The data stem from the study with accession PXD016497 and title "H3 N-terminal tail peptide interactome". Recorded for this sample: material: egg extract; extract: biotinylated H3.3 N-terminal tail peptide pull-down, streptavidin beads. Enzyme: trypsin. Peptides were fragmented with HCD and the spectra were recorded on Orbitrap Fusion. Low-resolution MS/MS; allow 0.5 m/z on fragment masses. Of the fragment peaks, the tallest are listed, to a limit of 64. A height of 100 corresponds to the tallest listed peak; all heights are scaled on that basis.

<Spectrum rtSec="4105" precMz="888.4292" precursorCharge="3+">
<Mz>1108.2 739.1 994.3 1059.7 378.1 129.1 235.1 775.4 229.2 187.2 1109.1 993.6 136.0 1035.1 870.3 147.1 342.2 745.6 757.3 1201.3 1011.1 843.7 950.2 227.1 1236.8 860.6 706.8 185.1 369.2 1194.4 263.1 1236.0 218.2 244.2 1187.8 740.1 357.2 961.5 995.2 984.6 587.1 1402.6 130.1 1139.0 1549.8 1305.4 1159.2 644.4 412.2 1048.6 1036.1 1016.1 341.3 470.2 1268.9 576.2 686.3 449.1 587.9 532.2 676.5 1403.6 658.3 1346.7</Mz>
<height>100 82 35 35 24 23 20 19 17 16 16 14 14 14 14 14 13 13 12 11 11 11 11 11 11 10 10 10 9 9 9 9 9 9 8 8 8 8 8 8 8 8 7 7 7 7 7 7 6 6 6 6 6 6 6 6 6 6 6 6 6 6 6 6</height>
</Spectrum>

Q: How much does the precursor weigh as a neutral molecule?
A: By the relation M = (m/z − 1.00728) × 3, M is 2662.266 Da.

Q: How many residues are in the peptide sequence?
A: 25 residues.

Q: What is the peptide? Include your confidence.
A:
1. MMDAPPSATVIFGGDTNLRDQEVAK | 99%

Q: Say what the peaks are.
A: 129.1 = y1-H2O | 147.1 = y1 | 218.2 = y2 | 235.1 = a2 | 263.1 = b2 | 378.1 = b3 | 449.1 = b4 | 706.8 = y20^3 | 739.1 = y21^3 | 745.6 = b15^2 | 775.4 = y14^2 | 1011.1 = y19^2 | 1059.7 = y20^2 | 1108.2 = y21^2 | 1201.3 = y23^2 | 1402.6 = y13 | 1403.6 = y13 M+1 | 1549.8 = y14

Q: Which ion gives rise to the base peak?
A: The ion observed at m/z 1108.2 is y21^2. It represents the last 21 residues (PPSATVIFGGDTNLRDQEVAK), charge 2+.

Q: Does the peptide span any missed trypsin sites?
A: 1, after R19.